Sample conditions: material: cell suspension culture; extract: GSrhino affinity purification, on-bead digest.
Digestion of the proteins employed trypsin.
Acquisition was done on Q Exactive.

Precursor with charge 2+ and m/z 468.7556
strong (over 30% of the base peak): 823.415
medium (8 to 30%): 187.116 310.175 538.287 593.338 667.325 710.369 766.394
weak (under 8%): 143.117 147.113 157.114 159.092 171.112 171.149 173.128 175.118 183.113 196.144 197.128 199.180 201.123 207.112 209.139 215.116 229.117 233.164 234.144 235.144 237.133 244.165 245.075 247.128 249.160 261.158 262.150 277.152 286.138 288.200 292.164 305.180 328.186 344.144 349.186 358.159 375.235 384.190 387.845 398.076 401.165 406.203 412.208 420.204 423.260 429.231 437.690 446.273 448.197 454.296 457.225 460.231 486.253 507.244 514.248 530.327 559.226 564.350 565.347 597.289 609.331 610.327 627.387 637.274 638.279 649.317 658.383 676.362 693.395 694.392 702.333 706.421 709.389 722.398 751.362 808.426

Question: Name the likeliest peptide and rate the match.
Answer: {"IGVEDLYK": "firm, 99%"}

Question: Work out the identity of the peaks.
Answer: 147.113 is y(1), 310.175 is y(2), 423.260 is y(3), 538.287 is y(4), 667.325 is y(5), 766.394 is y(6), 823.415 is y(7), 412.208 is y(7)²⁺, 171.112 is b(2), 514.248 is b(5), 292.164 is y(2)-H2O, 649.317 is y(5)-H2O, 143.117 is a(2), 486.253 is a(5), 201.123 is internal-VE-CO, 229.117 is internal-VE, 245.075 is internal-ED, 249.160 is internal-LY-CO, 277.152 is internal-LY, 286.138 is internal-GVE, 344.144 is internal-VED, 358.159 is internal-EDL, 401.165 is internal-GVED, 457.225 is internal-VEDL

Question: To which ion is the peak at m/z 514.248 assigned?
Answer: The peak at m/z 514.248 comes from b(5), that is, the first 5 residues (IGVED), charge 1+.

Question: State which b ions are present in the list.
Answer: b2 and b5.

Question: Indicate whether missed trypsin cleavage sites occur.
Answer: No, none.